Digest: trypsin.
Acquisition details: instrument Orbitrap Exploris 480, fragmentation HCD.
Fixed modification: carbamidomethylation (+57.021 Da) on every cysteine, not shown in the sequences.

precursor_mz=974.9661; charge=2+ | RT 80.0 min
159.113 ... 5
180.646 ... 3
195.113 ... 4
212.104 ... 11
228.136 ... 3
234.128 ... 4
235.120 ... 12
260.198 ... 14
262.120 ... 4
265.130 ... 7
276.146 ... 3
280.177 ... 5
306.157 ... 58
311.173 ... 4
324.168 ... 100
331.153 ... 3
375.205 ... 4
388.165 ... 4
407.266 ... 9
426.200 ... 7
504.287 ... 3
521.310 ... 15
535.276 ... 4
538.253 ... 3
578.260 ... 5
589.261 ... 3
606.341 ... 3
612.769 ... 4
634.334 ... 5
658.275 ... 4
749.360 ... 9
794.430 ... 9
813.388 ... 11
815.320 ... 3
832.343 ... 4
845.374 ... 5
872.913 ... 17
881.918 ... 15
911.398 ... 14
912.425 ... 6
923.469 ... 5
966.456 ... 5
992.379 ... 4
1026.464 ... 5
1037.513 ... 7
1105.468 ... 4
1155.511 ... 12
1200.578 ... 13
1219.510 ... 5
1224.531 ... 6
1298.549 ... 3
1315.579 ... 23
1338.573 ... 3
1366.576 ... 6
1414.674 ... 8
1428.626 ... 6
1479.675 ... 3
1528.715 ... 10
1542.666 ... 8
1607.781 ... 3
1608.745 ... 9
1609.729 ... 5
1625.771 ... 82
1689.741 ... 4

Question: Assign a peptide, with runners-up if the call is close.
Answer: SVHPNVDYNECINFLK (99%)

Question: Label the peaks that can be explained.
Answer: b3 = 324.168, y13 = 1625.771, b3-H2O = 306.157, y14-H2O 2+ = 872.913, y14 2+ = 881.918, y4 = 521.310, y2 = 260.198, y9 = 1200.578, b10 = 1155.511, int. HP = 235.120, y13 2+ = 813.388, int. PN = 212.104, y12 = 1528.715, y13-NH3 = 1608.745, y6 = 794.430, b7 = 749.360, y3 = 407.266, y11 = 1414.674, b13 = 1542.666, y8 = 1037.513, int. PNVD = 426.200, b12 = 1428.626, b8 = 912.425, b9 = 1026.464, prec-NH3 2+ = 966.456, b10 2+ = 578.260, y7 = 923.469, b6 = 634.334, b14 2+ = 845.374, a2 = 159.113, b11 2+ = 658.275, int. PNV = 311.173, int. CIN = 388.165, b14 = 1689.741, int. INF = 375.205, int. NF = 262.120, y4-NH3 = 504.287, a6 = 606.341, int. IN = 228.136, int. PNVDY = 589.261

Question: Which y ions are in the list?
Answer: y2, y3, y4, y6, y7, y8, y9, y11, y12, y13 and y14.

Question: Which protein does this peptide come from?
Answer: N-acyl-aliphatic-L-amino acid amidohydrolase (Q2F5U1), residues 27 to 42; number of other genes with the same peptide: 3.

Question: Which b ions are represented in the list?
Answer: b3, b6, b7, b8, b9, b10, b11, b12, b13 and b14.